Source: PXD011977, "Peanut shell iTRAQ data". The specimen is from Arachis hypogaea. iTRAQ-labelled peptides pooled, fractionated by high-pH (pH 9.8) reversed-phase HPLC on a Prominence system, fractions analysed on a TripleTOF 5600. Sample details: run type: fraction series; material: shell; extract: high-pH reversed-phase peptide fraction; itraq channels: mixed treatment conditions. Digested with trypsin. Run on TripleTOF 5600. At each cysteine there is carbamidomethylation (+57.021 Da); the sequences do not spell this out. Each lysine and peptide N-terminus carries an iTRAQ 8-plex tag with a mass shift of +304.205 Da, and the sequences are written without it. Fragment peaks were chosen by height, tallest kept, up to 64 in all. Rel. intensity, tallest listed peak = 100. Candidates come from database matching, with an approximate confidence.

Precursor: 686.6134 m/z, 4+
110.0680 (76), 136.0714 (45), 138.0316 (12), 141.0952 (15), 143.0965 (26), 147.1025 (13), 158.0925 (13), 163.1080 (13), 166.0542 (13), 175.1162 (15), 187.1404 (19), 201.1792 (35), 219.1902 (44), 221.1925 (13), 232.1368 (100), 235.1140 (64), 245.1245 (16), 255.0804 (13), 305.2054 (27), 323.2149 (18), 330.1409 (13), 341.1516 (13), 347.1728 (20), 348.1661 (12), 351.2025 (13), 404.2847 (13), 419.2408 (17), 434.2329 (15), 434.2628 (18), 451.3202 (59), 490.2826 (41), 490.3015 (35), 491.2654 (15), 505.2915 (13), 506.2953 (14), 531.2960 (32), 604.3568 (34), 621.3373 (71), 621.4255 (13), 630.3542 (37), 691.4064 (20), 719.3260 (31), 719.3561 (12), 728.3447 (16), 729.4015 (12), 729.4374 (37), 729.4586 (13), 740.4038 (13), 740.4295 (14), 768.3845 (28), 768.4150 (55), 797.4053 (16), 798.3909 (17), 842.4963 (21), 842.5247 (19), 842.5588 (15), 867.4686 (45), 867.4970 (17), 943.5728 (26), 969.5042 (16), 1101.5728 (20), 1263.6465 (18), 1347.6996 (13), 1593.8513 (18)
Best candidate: NAMFVPHYTLNAHTIVVALN(deam)GR - 0.80
Precursor neutral mass: 2742.424 Da
Fragment ions: y1-17 (158.0925), y1 (175.1162), y2 (232.1368), y3-17 (330.1409), y3 (347.1728), b2 (490.3015), y5 (531.2960), b3 (621.3373), y6 (630.3542), y7 (729.4374), y14(2+) (740.4295), b4 (768.4150), y8 (842.4963), b5 (867.4686), y9 (943.5728), b7 (1101.5728), b9-18 (1347.6996)